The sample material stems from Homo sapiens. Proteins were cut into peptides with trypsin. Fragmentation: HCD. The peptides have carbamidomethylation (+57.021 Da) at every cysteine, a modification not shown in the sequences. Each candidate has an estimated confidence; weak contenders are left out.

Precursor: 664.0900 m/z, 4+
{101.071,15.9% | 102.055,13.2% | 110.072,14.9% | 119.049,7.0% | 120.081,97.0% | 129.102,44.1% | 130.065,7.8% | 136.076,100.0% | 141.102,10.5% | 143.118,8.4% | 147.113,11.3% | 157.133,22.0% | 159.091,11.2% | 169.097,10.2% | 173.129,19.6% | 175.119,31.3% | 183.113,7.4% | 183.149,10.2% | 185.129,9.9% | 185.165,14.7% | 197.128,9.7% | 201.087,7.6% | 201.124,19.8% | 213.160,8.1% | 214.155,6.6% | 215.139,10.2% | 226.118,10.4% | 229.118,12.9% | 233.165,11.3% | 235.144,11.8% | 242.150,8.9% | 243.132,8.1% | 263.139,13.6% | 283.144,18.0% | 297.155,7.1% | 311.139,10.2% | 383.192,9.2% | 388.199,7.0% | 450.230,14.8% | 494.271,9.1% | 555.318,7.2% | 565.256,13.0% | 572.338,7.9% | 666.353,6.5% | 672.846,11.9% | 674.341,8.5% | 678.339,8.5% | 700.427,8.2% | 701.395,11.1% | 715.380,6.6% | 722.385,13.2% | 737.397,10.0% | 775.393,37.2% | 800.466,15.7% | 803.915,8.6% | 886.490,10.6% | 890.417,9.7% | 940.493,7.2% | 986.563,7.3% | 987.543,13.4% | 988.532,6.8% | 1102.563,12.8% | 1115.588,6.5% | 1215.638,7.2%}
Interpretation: QIAQPGAAYFYVELDTGEKLFHR
Estimated probability: 99%
PTMs: none
Calculated monoisotopic mass: 2652.3336 Da
Precursor mass error: -1.0 ppm
Intensity explained: 60%
Backbone bonds with an ion: 13 of 22
Protein: CWF19-like protein 1 (CWF19L1, Q69YN2)
Protein positions: 458-480
Protein's organism: Homo sapiens
Observed mass: 2652.331 Da
Residues the ladder does not order: Q1-I2, A3-A7, Y9-F10, G17-E18, L20-H22
Peak annotations: 101.071: a(1), 102.055: imm E, 110.072: imm H, 120.081: imm F, 136.076: imm Y, 157.133: internal IA-CO, 175.119: y(1), 185.129: internal IA, 201.124: internal VE-CO, 214.155: a(2), 215.139: internal EL-CO, 226.118: internal QP, 229.118: internal VE, 235.144: internal YV-CO, 242.150: b(2), 243.132: internal EL, 263.139: internal YV, 283.144: internal YF-CO, 297.155: internal AQP, 311.139: internal YF, 494.271: y(8)²⁺, 572.338: y(4), 666.353: b(7), 672.846: y(11)²⁺, 700.427: y(5), 722.385: y(12)²⁺, 737.397: b(8), 803.915: y(13)²⁺, 886.490: y(7), 987.543: y(8), 1102.563: y(9), 1215.638: y(10)